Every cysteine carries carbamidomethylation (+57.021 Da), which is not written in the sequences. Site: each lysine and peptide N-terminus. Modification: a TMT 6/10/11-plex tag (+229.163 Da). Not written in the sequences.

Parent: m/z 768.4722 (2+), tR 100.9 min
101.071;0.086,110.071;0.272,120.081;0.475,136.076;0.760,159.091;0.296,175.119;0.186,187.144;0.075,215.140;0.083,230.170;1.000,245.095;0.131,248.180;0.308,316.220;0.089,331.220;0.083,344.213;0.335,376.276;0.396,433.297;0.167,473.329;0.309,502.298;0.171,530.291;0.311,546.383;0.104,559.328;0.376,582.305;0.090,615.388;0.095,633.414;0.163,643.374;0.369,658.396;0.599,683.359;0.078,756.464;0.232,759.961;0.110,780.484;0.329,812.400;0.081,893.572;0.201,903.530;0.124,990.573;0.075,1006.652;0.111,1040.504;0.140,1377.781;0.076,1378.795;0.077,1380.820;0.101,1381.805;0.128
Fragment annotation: y1 (376.276), y2 (433.297), y3 (546.383), y4 (633.414), y5 (780.484), y6 (893.572), y7 (1006.652), b1 (344.213), b2 (530.291), b3 (643.374), b4 (756.464), b5 (903.530), b6 (990.573), a1 (316.220), a2 (502.298), a3 (615.388), precursor-NH3 2+ (759.961), F immonium (120.081), W immonium (159.091), cleaved tag (230.170)
Possible peptides: {"NWLIFSLGK": "99%"}
Modified residues: only the fixed ones
Formula: C69[13C]8H120N14[15N]2O16
Error: +1.4 ppm
Backbone bonds with an ion: 8 of 8
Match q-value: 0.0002
Observed mass: 1534.930 Da

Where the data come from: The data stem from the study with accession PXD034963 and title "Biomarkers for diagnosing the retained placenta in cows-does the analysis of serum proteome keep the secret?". The biological material was derived from Bos taurus. The study asked whether the serum proteome of dairy cows reveals biomarkers of retained placenta. Serum collected 12-24 h after calving from 9 cows with retained placenta and 6 with physiologic puerperium was compared by TMT-labelled LC-MS/MS, with each run holding five samples plus a pooled internal standard. Conditions of this sample: material: serum; time: 12-24 h after calving; mixed groups: retained placenta and physiologic puerperium samples plus pooled internal standard. Peptides were produced with trypsin as the protease. Spectra were acquired on Q Exactive.